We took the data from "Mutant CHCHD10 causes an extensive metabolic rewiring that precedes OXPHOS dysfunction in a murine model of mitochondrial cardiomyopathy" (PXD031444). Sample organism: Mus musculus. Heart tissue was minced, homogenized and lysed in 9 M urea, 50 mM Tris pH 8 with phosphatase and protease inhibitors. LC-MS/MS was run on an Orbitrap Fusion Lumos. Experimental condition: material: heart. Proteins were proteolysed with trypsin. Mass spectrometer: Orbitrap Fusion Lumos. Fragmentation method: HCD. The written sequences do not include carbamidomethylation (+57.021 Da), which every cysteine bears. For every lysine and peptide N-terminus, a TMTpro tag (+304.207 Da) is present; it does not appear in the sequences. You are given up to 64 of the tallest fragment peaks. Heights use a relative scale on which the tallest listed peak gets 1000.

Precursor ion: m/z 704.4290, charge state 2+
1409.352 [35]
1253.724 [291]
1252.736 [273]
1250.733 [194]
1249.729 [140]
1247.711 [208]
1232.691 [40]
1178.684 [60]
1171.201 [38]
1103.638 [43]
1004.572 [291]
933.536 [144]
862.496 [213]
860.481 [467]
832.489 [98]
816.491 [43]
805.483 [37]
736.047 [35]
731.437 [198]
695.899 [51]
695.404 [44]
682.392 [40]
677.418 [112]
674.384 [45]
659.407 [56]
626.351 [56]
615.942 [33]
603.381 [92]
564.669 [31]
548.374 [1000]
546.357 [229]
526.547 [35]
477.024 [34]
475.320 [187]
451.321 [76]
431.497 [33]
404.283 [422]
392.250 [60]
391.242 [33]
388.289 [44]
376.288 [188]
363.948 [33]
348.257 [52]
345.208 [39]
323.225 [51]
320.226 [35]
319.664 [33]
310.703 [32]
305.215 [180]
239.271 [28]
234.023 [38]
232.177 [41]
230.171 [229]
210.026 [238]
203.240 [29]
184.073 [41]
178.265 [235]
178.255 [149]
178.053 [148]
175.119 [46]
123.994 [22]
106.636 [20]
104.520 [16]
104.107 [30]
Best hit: VAAGQEPK (99%)
Modified residues: only the fixed ones
Chemical formula: C50[13C]14H108N12[15N]4O18
Precursor mass error: +4.0 ppm
Protein: Adenosine 5'-monophosphoramidase HINT3 (Hint3, Q9CPS6)
Residues: 36-43
Order not shown by the fragments: none
Peak identities: 451.321 y1, 548.374 y2, 677.418 y3, 805.483 y4, 862.496 y5, 933.536 y6, 1004.572 y7, 404.283 b1, 475.320 b2, 546.357 b3, 603.381 b4, 731.437 b5, 860.481 b6, 659.407 y3-H2O, 376.288 a1, 832.489 a6, 305.215 intact tag